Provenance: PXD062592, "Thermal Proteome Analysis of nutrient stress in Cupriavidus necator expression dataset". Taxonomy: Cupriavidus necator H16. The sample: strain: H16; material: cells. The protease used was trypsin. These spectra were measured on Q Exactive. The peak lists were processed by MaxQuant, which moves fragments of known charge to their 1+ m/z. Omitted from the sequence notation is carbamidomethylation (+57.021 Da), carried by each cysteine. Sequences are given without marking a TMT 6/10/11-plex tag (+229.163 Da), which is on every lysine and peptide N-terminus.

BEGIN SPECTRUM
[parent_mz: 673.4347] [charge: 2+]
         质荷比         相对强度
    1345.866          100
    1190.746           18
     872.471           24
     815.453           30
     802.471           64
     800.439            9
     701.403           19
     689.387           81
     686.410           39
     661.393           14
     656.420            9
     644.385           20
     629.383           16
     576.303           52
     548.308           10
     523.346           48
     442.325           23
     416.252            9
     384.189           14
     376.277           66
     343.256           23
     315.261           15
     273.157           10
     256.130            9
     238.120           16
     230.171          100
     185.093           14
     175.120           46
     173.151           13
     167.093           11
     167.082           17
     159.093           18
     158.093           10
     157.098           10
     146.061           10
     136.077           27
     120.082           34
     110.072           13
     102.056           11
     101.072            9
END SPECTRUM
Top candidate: WLALSVAK, 90%
PTMs: only the fixed ones | Theoretical neutral mass: 1344.8535 Da | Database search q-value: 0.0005 | Protein: DNA 3'-5' helicase (uvrD2, Q0K842) | Neutral mass: 1344.855 Da
What each peak is: 230.171 = tag ion, 1345.866 = precursor, 376.277 = y1, 159.093 = Imm-W, 416.252 = b1